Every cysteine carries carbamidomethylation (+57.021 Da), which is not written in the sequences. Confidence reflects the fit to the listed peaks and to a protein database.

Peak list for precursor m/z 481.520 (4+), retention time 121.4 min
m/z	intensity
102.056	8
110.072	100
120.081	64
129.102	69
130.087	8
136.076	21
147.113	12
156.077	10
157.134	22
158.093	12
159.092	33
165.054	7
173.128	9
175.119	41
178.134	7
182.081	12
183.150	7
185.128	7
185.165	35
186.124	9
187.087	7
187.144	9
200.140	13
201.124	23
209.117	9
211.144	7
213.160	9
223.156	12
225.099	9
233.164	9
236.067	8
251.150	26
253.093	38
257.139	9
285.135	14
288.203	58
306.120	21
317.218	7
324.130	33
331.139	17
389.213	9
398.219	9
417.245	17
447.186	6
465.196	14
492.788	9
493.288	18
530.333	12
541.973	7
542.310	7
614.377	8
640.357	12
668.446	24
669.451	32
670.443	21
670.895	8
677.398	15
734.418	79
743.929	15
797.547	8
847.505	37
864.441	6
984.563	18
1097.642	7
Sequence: LADHFGGKLHLGFIEIR - 70%; alternatively LADHFGGKLHLGFIQ(deam)IR - 20%
Observed mass: 1922.051 Da
Assignments for the first candidate:
* 110.072 = imm. H
* 734.418 = y6
* 120.081 = imm. F
* 288.203 = y2
* 175.119 = y1
* 253.093 = internal-DH
* 847.505 = y7
* 324.130 = internal-ADH
* 251.150 = internal-LH
* 157.134 = a2
* 984.563 = y8
* 417.245 = y3
* 743.929 = y13++
* 677.398 = y5
* 285.135 = internal-HF
* 158.093 = y1-NH3
* 223.156 = internal-LH-CO
* 530.333 = y4
* 257.139 = internal-HF-CO
* 225.099 = internal-DH-CO
* 492.788 = y8++
* 186.124 = internal-GK
* 102.056 = imm. E
* 542.310 = y14+++ isotope
* 185.128 = b2
* 1097.642 = y9
* 541.973 = y14+++

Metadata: The analysed material came from Homo sapiens. Sample details: material: peripheral blood mononuclear cells; treatment: untreated control; extract: cytoplasmic proteins; method: LC-MS/MS, Q Exactive. For digestion, trypsin was used. The data were collected using HCD fragmentation.